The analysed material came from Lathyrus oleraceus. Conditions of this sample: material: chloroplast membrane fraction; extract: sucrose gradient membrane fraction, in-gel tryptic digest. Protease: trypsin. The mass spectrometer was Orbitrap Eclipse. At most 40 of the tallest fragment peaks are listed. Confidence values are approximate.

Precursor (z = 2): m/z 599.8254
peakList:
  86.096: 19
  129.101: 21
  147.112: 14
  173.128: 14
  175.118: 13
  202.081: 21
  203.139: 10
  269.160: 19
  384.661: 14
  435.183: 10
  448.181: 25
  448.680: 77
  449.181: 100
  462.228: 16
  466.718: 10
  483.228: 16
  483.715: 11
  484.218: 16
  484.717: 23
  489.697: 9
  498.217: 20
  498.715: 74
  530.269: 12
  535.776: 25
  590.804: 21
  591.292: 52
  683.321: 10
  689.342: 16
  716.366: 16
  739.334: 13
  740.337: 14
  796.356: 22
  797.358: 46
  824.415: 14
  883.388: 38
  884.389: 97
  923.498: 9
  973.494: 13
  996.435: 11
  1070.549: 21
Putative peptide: KPANVEANVEK (90%)
Precursor mass error: +0.7 ppm | Explained intensity: 13% | Observed mass: 1197.636 Da
Peak labels: 147.11: y1 | 689.34: y6 | 973.49: y9 | 1070.55: y10 | 535.78: y10++ | 824.42: b8 | 923.50: b9 | 129.10: y1-H2O